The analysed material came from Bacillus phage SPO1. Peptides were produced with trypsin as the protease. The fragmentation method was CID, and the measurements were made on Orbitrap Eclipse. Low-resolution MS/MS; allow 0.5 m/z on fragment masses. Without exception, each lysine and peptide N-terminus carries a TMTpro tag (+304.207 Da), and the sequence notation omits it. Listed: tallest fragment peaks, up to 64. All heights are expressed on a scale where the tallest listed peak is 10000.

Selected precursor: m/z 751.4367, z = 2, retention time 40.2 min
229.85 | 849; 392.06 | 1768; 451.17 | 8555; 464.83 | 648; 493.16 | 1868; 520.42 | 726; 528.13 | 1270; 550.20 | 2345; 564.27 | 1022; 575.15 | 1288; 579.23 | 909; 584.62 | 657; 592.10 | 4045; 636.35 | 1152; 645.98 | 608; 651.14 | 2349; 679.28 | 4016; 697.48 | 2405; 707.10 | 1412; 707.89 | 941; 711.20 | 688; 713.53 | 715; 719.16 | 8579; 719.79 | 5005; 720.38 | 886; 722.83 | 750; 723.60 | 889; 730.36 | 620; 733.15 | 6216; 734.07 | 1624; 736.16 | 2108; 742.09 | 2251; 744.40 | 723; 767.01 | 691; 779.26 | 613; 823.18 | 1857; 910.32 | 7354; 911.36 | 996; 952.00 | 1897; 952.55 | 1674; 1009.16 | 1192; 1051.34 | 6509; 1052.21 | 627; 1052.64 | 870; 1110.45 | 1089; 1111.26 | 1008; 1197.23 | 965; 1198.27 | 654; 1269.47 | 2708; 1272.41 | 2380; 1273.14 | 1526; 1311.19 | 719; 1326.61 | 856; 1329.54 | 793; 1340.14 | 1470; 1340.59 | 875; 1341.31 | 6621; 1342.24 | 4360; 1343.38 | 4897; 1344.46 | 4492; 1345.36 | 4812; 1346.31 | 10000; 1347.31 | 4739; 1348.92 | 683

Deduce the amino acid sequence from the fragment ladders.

The neutral mass calculated from the precursor m/z 751.4367 and charge 2+ is 1500.859 Da.

From a start of water plus a proton (19.018), the y ions read from the C-terminal end:
y1 451.17: +432.15 = K(+304.21)
y2 550.20: +99.03 = V
y? 736.16: +185.96 = possibly W, or A + D, or E + G, or S + V (order not shown)
y? 910.32: +174.16 = possibly A + C, or S + S (order not shown)
y? 1009.16: +98.84 = V
y? 1110.45: +101.29 = T
Delta mass, final y ion to intact peptide (MH+): 391.42 = S with the terminal +304.21

Series: b; read from: N-terminus; start: a proton (1.007):
b1 392.06: +391.05 = S with the terminal +304.21
b2 493.16: +101.10 = T
b3 592.10: +98.94 = V
b? 1051.34: +459.24 = an unresolved gap
Delta (MH+ - H2O - last b): 432.52 = K(+304.21)

These steps get as far as STV<gap 174.16><gap 185.96>VK, leaving the gaps open.

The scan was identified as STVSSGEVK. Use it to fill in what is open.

174.16 = SS (calculated 174.064)
185.96 = GE (calculated 186.064)
Peptide mass: 1500.864 Da (calculated).

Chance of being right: 99%
Fragment assignments: y1+ (451.17) | y6+ (910.32) | b8+ (1051.34) | b3+ (592.10) | y3+ or b4+ (679.28) | y2+ (550.20) | prec-H2O++ (742.09) | y4+ (736.16) | b2+ (493.16) | b6+ or y5+ (823.18) | b1+ (392.06) | y7+ (1009.16) | y8+ (1110.45) | a3+ (564.27) | y6+ iso1 (911.36) | b8+ iso1 (1052.21)